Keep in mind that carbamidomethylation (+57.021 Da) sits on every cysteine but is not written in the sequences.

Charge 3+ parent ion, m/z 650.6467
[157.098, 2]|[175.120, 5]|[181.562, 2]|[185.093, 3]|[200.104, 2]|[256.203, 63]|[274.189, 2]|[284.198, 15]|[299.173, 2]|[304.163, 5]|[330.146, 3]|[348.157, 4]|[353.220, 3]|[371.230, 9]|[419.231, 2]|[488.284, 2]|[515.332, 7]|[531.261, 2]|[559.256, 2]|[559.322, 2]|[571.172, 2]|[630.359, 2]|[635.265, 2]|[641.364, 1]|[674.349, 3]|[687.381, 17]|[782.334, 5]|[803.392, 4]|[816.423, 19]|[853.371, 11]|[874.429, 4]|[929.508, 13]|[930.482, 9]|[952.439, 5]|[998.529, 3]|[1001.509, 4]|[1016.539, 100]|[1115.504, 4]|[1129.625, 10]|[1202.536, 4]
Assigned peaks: y1 +R (175.120) | y2 +E (304.163) | y4 +AL (488.284) | y5 +A (559.322) | y6 +D (674.349) | y7 +E (803.392) | y8 +A (874.429)
Candidates, best first:
1. SNNSK(ac)AFDK(ac)AEDAALER 0.30
2. something else 0.70
Neutral mass: 1948.918 Da

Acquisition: Organism(s): Saccharomyces cerevisiae. The sample: material: cells; medium: medium lacking leucine and uracil. Peptides were generated by digestion with trypsin. Recorded with HCD fragmentation (instrument: Orbitrap Eclipse).